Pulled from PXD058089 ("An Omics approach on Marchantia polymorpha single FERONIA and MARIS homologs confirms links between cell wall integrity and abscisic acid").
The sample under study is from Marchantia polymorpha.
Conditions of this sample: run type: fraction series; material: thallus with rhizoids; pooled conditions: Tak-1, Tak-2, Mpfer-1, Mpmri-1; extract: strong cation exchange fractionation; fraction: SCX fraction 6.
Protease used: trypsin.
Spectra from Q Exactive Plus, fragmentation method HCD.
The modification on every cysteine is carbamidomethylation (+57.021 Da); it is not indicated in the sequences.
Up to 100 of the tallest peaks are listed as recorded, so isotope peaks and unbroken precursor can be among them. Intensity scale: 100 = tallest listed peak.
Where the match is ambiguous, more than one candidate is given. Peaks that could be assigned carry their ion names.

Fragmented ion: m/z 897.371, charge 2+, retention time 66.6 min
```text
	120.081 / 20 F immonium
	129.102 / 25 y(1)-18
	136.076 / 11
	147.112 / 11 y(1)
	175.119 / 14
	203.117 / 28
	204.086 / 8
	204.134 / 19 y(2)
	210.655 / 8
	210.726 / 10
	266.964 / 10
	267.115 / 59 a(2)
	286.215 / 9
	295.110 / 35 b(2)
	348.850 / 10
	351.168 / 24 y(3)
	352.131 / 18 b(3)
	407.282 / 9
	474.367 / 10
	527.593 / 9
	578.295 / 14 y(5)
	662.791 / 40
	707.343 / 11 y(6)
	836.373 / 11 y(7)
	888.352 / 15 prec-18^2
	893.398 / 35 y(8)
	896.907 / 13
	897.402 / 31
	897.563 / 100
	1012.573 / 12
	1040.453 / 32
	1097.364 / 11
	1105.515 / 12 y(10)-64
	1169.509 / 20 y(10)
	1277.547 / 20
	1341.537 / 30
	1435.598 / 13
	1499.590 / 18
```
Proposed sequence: M[Oxidation]FGTGDEFGEENIM[Oxidation]GK
ID confidence: 99%
Alternatives: none found
PTMs: oxidation on M1 and oxidation on M14
Elemental formula: C75H112N18O29S2
Theoretical neutral mass: 1792.7284 Da
Matched intensity: 42%
From protein: ArsA/GET3 Anion-transporting ATPase-like domain-containing protein (AXG93_4542s1390, A0A176W0L7)
Location: 187-202
Species: Marchantia polymorpha